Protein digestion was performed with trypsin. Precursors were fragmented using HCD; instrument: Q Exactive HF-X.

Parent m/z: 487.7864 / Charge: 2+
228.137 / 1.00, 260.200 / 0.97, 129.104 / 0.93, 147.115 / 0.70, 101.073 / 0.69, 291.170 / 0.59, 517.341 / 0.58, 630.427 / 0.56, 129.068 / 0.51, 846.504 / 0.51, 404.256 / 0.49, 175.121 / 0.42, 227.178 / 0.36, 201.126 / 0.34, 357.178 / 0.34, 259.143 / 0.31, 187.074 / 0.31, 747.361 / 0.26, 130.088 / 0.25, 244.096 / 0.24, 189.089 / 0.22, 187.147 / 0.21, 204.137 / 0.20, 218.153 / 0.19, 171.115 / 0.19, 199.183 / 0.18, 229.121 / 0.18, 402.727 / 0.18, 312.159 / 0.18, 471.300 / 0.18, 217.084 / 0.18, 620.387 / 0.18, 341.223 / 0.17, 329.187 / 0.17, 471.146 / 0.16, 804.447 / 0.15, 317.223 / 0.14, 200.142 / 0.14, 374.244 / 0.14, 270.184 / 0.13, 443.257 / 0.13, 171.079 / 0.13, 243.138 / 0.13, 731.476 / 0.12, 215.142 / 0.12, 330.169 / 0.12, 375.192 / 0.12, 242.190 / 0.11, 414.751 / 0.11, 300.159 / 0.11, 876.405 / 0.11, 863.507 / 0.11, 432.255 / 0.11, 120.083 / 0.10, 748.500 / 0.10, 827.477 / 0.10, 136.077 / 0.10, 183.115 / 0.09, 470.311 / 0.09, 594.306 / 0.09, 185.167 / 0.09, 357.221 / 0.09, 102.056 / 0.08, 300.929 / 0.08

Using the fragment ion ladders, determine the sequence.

Precursor: m/z 487.7864; charge: 2+; neutral mass: 973.558 Da.

y series, C-terminal residue first, counted from water plus a proton (19.018):
y1 147.115: +128.097 = K
y2 204.137: +57.022 = G
y3 291.170: +87.033 = S
y4 404.256: +113.086 = L/I
y5 517.341: +113.085 = L/I
y6 630.427: +113.086 = L/I
y7 731.476: +101.049 = T
y8 846.504: +115.028 = perhaps D
End of the y ladder to MH+: 128.06 = a gap (could be Q, or A + G, in either order)

b ions, from the N-terminus, starting at a proton (1.007):
b 129.068: +128.061 = a gap (could be Q, or A + G, in either order)
b 244.096: +115.028 = perhaps D

What the steps support is {128.061}{115.028}TLLLSGK; they leave the rest open. Mass does not tell L from I, so L stands for either.

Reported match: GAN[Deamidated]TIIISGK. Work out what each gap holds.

Gap 128.061 -> GA (128.059)
Gap 115.028 -> N[Deamidated] (115.027)
Peptide mass: 973.544 Da (calculated).

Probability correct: 0.99
Peak labels: 147.115 y1, 204.137 y2, 291.170 y3, 404.256 y4, 517.341 y5, 630.427 y6, 731.476 y7, 846.504 y8, 129.068 b2, 244.096 b3, 129.104 y1-H2O, 130.088 y1-NH3, 414.751 y8-H2O²⁺, 101.073 a2, 312.159 internal-N[Deamidated]TI-H2O, 330.169 internal-N[Deamidated]TI, 443.257 internal-N[Deamidated]TII